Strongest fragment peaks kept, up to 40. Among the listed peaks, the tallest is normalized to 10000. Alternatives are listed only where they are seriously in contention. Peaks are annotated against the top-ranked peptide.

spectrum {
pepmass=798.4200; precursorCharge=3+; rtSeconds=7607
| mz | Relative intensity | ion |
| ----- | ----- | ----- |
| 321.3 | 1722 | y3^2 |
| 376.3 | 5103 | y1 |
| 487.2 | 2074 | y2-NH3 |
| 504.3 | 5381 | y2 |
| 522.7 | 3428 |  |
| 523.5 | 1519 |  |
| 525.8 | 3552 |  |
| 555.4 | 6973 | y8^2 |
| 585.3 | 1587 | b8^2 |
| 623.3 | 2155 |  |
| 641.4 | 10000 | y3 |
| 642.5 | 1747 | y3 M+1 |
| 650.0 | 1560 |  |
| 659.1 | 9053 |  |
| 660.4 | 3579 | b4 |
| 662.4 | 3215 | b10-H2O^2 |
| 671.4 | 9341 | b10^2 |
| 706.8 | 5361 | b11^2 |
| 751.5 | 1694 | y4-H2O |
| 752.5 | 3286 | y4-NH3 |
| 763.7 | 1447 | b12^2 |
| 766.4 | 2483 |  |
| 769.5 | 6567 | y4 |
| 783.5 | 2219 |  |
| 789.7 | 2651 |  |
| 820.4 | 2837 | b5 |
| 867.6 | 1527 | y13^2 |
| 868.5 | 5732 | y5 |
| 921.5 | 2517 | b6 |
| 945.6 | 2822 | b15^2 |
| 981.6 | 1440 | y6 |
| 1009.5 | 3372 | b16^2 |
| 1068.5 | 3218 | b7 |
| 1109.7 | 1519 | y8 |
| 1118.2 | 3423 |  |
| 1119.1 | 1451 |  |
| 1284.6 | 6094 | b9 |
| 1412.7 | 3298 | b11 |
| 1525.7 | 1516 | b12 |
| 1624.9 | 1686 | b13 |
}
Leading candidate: (tmt)-TETVC(cam)TFTDGALVQHQK(tmt) (99%)
Mods: a TMT 6/10/11-plex tag on the N-terminus, carbamidomethylation on C5 and a TMT 6/10/11-plex tag on K17; Formula: C98[13C]8H171N25[15N]2O33S; Mass error: -3.4 ppm; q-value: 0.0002; Protein's organism: Rattus norvegicus; Precursor neutral mass: 2392.238 Da

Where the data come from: Sample origin: Rattus norvegicus. The sample: strain: Han Wistar (RjHan:WI); time: 12 weeks on diet; diet: CDAA and CSAA animals mixed in one TMT plex. Proteolytic enzyme: trypsin. Fragmentation was carried out by CID, with Orbitrap Fusion Lumos as the instrument. Expect fragment mass errors of up to 0.5 m/z.